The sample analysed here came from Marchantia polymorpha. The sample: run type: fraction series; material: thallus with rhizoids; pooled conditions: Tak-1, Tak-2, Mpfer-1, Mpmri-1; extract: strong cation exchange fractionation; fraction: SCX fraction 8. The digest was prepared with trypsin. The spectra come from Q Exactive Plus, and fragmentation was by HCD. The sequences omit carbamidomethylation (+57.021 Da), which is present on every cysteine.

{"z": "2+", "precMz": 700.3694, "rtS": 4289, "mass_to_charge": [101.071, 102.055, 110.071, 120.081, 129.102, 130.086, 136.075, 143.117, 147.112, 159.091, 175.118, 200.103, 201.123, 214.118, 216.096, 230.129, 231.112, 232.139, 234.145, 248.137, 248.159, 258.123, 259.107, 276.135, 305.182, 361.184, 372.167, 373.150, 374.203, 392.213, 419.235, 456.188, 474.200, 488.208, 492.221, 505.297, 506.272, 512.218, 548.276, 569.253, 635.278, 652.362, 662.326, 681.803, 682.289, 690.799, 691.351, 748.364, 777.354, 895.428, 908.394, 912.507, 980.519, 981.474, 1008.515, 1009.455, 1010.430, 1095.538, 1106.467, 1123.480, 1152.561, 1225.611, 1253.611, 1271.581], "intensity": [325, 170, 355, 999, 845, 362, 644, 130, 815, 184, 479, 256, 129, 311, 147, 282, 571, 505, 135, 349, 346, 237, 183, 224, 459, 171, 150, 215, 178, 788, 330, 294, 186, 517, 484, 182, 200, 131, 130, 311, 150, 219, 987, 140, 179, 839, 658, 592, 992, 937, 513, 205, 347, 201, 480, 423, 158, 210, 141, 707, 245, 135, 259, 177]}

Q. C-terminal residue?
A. The residue is lysine (K).

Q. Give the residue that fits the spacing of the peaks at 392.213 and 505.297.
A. The residue mass of leucine or isoleucine (L/I) is 113.084, which matches the gap of 113.084.

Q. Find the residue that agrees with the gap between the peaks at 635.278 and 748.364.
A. The separation is 113.086, consistent with leucine or isoleucine (L/I) at residue mass 113.084.

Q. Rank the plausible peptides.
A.
1) RSEDFLFISGTK [fairly high]

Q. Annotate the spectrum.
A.
ion	m/z
imm F	120.081
b7	895.428
y1-H2O	129.102
y1	147.112
y4	392.213
parent-H2O²⁺	691.351
b6	748.364
b4	488.208
b8	1008.515
y3	305.182
y1-NH3	130.086
a8	980.519
y2	248.159
b11	1253.611
b10	1152.561
y6	652.362
b9	1095.538
y8	912.507
y5	505.297
y4-H2O	374.203
imm E	102.055
b5	635.278
y11-H2O	1225.611
b9²⁺	548.276
Likely interfering peptide: QFNTMDGIMEGR (2+), giving y1 175.118, y2 232.139, b2 276.135, y3 361.184, y4 492.221, y6 662.326, y7 777.354, y8 908.394, y10 1123.480